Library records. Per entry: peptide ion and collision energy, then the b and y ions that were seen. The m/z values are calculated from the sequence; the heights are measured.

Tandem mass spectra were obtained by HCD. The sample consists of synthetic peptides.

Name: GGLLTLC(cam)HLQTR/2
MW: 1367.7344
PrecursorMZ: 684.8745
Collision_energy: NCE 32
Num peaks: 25
115.050 1 b2
175.119 15 y1
228.134 63 b3
276.167 12 y2
341.218 9 b4
404.225 19 y3
407.703 12 y6++
442.266 15 b5
464.245 11 y7++
514.769 29 y8++
517.309 26 y4
555.350 2 b6
571.311 25 y9++
627.853 5 y10++
654.368 46 y5
656.364 3 y11++
715.381 1 b7
814.399 92 y6
852.440 4 b8
927.483 63 y7
965.524 4 b9
1028.531 100 y8
1093.582 2 b10
1141.615 20 y9
1194.630 1 b11

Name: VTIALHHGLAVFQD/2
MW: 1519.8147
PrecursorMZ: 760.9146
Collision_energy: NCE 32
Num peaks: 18
134.045 12 y1
201.123 19 b2
262.103 39 y2
385.245 9 b4
409.172 21 y3
415.238 5 b8++
471.780 19 b9++
507.298 100 b10++
556.832 29 b11++
630.367 13 b12++
635.388 20 b6
772.446 17 b7
829.468 9 b8
942.552 21 b9
1013.589 57 b10
1023.501 8 y9
1112.657 56 b11
1259.726 20 b12

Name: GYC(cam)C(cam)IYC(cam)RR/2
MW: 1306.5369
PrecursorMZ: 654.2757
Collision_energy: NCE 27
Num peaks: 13
175.119 100 y1
221.092 27 b2
331.220 18 y2
381.123 61 b3
384.203 10 y5++
464.218 35 y6++
491.251 10 y3
541.153 21 b4
544.233 50 y7++
625.765 29 y8++
817.301 9 b6
927.429 9 y6
1133.432 53 b8

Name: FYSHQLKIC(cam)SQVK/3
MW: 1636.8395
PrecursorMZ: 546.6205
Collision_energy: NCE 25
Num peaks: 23
147.113 6 y1
246.181 1 y2
311.139 12 b2
367.697 3 y6++
398.171 4 b3
431.744 2 y7++
452.737 4 b7++
461.272 2 y4
488.286 2 y8++
509.279 4 b8++
552.316 5 y9++
589.295 1 b9++
620.845 15 y10++
663.289 2 b5
664.361 100 y11++
696.840 4 b11++
734.387 8 y6
745.893 24 y12++
776.373 5 b6
862.482 2 y7
904.468 2 b7
975.566 1 y8
1103.624 1 y9

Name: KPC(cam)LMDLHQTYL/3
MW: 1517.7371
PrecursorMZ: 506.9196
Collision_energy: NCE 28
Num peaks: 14
132.102 68 y1
226.155 4 b2
295.165 7 y2
386.186 1 b3
498.244 11 b8++
499.270 9 b4
562.273 42 b9++
567.287 3 y9++
612.797 100 b10++
630.310 2 b5
694.328 24 b11++
745.337 11 b6
858.421 5 b7
995.480 6 b8

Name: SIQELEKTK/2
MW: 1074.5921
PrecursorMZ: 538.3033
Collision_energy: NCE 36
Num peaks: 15
147.113 23 y1
201.123 58 b2
248.160 43 y2
309.695 7 y5++
329.182 19 b3
376.255 65 y3
438.245 11 y7++
458.225 15 b4
494.787 6 y8++
505.298 51 y4
571.309 1 b5
618.382 72 y5
747.425 85 y6
875.483 100 y7
929.494 4 b8

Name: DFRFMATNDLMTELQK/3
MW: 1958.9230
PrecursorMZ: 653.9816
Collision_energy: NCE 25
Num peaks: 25
147.113 16 y1
263.103 3 b2
275.171 4 y2
375.197 10 y6++
388.255 5 y3
419.204 3 b3
431.739 5 y7++
435.202 6 b7++
492.224 4 b8++
517.298 11 y4
546.274 3 y9++
549.737 41 b9++
606.279 18 b10++
618.346 62 y5
671.800 3 b11++
697.313 13 b5
749.386 100 y6
768.350 21 b6
862.470 23 y7
869.397 12 b7
977.497 15 y8
983.440 6 b8
1091.540 4 y9
1098.467 37 b9
1211.551 9 b10

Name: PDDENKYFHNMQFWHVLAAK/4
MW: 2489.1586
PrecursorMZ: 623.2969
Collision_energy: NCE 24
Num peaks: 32
147.113 43 y1
213.087 36 b2
218.150 9 y2
289.187 10 y3
319.703 22 y6++
328.114 24 b3
402.271 32 y4
412.742 14 y7++
457.157 10 b4
464.528 8 b11+++
494.587 18 y12+++
501.340 34 y5
507.214 14 b12+++
543.610 8 y13+++
573.746 21 b9++
597.964 18 y14+++
615.826 23 y10++
638.398 40 y6
663.949 42 b15+++
672.848 28 y11++
678.677 11 y16+++
696.972 34 b16+++
721.691 10 y17+++
734.667 13 b17+++
741.377 37 y12++
758.346 49 b18+++
760.034 71 y18+++
782.025 27 b19+++
798.376 100 y19+++
814.911 18 y13++
833.851 40 b13++
926.891 15 b14++

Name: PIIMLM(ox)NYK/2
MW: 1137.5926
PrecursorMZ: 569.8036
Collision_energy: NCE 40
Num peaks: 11
147.113 53 y1
211.144 100 b2
310.176 14 y2
324.228 20 b3
424.219 23 y3
455.269 3 b4
571.254 9 y4
684.339 9 y5
715.388 4 b6
815.379 10 y6
928.463 9 y7

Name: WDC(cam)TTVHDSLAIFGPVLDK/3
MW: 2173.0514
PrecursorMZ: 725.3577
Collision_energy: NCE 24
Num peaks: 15
147.113 12 y1
302.114 22 b2
444.763 12 y8++
571.345 22 y5
608.259 17 b10++
628.366 94 y6
643.777 28 b11++
700.319 17 b12++
775.435 100 y7
856.965 11 y16++
888.519 42 y8
936.980 54 y17++
959.556 40 y9
994.493 52 y18++
1286.547 34 b11

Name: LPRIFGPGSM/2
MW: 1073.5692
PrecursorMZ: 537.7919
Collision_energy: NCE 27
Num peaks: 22
150.058 72 y1
211.144 5 b2
237.090 62 y2
294.112 3 y3
342.713 4 b6++
367.245 18 b3
391.165 58 y4
391.240 7 b7++
419.750 18 b8++
448.186 62 y5
463.266 58 b9++
480.329 25 b4
481.250 64 y9++
595.254 14 y6
627.398 77 b5
684.419 100 b6
708.339 6 y7
781.472 2 b7
838.493 85 b8
864.440 22 y8
925.525 81 b9
961.492 38 y9